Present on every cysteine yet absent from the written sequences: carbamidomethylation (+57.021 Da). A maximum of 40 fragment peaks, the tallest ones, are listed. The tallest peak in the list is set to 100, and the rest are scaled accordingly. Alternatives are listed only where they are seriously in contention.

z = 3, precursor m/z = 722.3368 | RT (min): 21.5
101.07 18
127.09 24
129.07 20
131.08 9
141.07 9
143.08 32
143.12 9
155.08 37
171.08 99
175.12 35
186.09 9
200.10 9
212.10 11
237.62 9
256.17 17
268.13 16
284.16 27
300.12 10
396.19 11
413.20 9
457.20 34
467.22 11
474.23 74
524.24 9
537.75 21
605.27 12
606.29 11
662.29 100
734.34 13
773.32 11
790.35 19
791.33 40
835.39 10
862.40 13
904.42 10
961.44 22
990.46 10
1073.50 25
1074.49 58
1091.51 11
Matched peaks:
  175.12 y1
  474.23 y4
  237.62 y4 2+
  605.27 y5
  662.29 y6
  790.35 y7
  457.20 y4-NH3
  773.32 y7-NH3
  300.12 int(P[+15.9949]GE)
  396.19 int(PGPSG)
  101.07 immonium Q
Matches:
- SPGPSGTPGDTGPPGLQGMP[+15.9949]GER 0.90
Mods: oxidation on P20
Elemental formula: C89H141N27O34S
Calculated monoisotopic mass: 2163.9855 Da
Precursor mass error: +1.4 ppm
Residues the ladder does not order: S1-L16, P20-E22

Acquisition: The sample derives from Homo sapiens. Experimental condition: material: normal palmar fascia explant tissue; clinical group: normal (carpal tunnel surgery control). The protease used was trypsin. Which instrument? Q Exactive.